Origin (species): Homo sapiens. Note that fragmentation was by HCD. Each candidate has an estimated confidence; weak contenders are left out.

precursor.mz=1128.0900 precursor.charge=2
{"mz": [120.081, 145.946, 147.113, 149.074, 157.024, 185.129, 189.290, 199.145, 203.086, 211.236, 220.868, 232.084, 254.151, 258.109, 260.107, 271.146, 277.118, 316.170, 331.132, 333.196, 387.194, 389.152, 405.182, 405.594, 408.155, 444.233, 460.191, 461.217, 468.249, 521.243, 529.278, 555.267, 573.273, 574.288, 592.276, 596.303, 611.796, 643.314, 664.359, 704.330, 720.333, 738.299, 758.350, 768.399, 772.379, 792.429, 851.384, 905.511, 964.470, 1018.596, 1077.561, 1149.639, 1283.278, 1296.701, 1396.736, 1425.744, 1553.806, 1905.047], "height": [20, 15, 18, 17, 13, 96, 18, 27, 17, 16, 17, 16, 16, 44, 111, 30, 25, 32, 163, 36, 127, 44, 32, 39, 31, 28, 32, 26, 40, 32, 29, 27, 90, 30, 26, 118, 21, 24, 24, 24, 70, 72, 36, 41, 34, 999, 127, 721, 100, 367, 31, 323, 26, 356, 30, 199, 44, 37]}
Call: AGNKLAM[Oxidation]QEFMILPVGASSFK, near certain, 99%
Modified residues: oxidation on M7; Bonds covered: 10 of 20; Protein's organism: Homo sapiens; Neutral mass: 2254.165 Da; Order taken from the database: A1-M7, P14-V15, G16-A17, S18-F20
Ions assigned: 120.08 (Imm-F), 147.11 (y1), 185.13 (LA internal), 254.15 (PVG internal), 258.11 (QE internal), 277.12 (EF internal), 468.25 (y4), 521.24 (EFMI internal), 596.30 (y6), 768.40 (y14-H2O(2+)), 772.38 (b14-NH3(2+)), 792.43 (y8), 905.51 (y9), 1018.60 (y10), 1149.64 (y11), 1296.70 (y12), 1425.74 (y13), 1553.81 (y14)